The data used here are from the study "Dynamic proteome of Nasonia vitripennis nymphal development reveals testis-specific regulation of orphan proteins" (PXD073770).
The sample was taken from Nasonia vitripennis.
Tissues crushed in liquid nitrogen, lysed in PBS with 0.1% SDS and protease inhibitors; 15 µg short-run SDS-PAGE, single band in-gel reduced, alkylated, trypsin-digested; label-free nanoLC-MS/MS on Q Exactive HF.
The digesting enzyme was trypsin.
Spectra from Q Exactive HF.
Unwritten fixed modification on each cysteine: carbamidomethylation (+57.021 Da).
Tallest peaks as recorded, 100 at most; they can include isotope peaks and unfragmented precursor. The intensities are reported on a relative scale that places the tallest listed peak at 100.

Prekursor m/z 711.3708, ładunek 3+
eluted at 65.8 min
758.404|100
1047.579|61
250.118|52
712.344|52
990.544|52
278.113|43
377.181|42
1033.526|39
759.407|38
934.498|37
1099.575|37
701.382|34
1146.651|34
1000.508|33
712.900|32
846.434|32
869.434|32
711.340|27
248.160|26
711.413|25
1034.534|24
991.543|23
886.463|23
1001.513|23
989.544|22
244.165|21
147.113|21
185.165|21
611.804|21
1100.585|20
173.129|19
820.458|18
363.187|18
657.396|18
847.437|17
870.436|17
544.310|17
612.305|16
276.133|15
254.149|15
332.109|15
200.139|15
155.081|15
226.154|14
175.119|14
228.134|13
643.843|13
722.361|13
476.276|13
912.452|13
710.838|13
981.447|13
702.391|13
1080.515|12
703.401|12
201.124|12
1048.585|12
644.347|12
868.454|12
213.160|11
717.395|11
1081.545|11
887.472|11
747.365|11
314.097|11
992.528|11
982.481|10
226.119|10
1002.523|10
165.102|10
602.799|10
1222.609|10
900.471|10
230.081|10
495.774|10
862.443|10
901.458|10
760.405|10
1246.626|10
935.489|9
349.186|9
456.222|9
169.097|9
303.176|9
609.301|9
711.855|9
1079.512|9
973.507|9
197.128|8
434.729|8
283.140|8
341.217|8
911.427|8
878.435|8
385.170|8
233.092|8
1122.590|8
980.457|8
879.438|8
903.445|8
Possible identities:
1. VKVGDAFEPGVFQGPQIDTK	99%
Modifications: none
Theoretical neutral mass: 2131.0950 Da
Mass error: -2.1 ppm
Intensity explained: 37%
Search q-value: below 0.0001
Source protein: Aldehyde dehydrogenase domain-containing protein (100119724, A0A7M7QAD0)
Protein positions: 324-343
Precursor neutral mass: 2131.091 Da
Annotated peaks: y1 147.113; y2 248.160; y3 363.187; y4 476.276; y6 701.382; y7 758.404; y8 886.463; y9 1033.526; y12^2 643.843; y17^2 903.445; b7 717.395; b8 846.434; b10 1000.508; b11 1099.575; y8-18 868.454; y8-17 869.434; y8-18^2 434.729; int. PGV 254.149; int. QGP 283.140; y12^2 13C 644.347; y6 13C 702.391; y7 13C 759.407; y7 13C2 760.405; b8 13C 847.437; y8-17 13C 870.436; y8 13C 887.472; b10 13C 1001.513; b10 13C2 1002.523; y9 13C 1034.534; b11 13C 1100.585